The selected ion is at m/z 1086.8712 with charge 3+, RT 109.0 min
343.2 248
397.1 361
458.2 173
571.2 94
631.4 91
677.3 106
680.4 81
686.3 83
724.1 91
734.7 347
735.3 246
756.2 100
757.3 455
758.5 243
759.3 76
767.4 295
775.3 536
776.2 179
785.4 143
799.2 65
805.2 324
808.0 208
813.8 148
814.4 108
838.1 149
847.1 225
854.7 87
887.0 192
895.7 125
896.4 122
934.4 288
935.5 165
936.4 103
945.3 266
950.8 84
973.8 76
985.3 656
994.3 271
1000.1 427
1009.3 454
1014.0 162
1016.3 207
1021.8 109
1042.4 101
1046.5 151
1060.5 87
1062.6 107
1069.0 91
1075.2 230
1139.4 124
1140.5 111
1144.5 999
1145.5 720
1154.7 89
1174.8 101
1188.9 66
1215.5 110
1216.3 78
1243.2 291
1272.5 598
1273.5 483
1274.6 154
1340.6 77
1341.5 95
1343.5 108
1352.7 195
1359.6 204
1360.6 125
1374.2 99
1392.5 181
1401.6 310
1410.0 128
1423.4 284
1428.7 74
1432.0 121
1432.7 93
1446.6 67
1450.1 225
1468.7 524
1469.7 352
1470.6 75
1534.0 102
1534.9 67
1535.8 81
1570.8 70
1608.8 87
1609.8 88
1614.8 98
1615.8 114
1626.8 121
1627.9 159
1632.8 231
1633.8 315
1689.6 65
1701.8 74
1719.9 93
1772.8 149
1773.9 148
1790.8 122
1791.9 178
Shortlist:
- [TMT6plex]-S[Phospho]PPPSPGPLGYSSVGTPVGAPLS[Phospho]PVLDPAR (prob. 80%)
- [TMT6plex]-SPPPS[Phospho]PGPLGYSSVGTPVGAPLS[Phospho]PVLDPAR (prob. 20%)
Source protein: Zinc finger protein ZIC 5 (ZIC5, Q96T25); Taxon: Homo sapiens; Precursor neutral mass: 3257.592 Da
Peak labels (first sequence):
* 343.2 = y3 +PAR
* 458.2 = y4 +D
* 571.2 = y5 +L
* 767.4 = y7 +PV
* 934.4 = y8 +S[Phospho]
* 1144.5 = y10 +PL
* 1215.5 = y11 +A
* 1272.5 = y12 +G
* 1468.7 = y14 +PV
* 785.4 = y15^2 +T
* 1626.8 = y16 +G
* 813.8 = y16^2
* 950.8 = y19^2 +SSV
* 1060.5 = y21^2 +GY
* 1432.0 = y29^2
* 397.1 = b1 +[TMT6plex]-S[Phospho]
* 775.3 = b5
* 1139.4 = b9
* 1359.6 = b11 +GY
* 1446.6 = b12 +S
* 1632.8 = b14 +SV
* 1689.6 = b15 +G
* 1790.8 = b16 +T
* 896.4 = b16^2
* 994.3 = b18^2 +PV
* 1401.6 = b26^2
* 1046.5 = y10-98
* 1608.8 = y16-18
* 677.3 = b5-98
* 757.3 = b5-18
* 1341.5 = b11-18
* 1428.7 = b12-18
* 1614.8 = b14-18
* 1772.8 = b16-18
* 847.1 = b16-98^2
* 887.0 = b16-18^2
* 985.3 = b18-18^2
* 973.8 = b19-98^2
* 1009.3 = b20-98^2
* 1352.7 = b26-98^2
* 776.2 = b5+i
* 935.5 = y8+i
* 1140.5 = b9+i
* 1145.5 = y10+i
* 1216.3 = y11+i
* 1273.5 = y12+i
* 1360.6 = b11+i
* 1469.7 = y14+i
* 1609.8 = y16-18+i
* 1773.9 = b16-18+i

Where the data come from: Species sampled: Homo sapiens. Experimental condition: strain: HEK293T; material: cells; extract: phosphopeptide enrichment (Fe-NTA); fraction: 5. Peptides were generated by digestion with trypsin. MS/MS on Orbitrap Fusion Lumos, fragmentation by CID. Expect fragment mass errors of up to 0.5 m/z.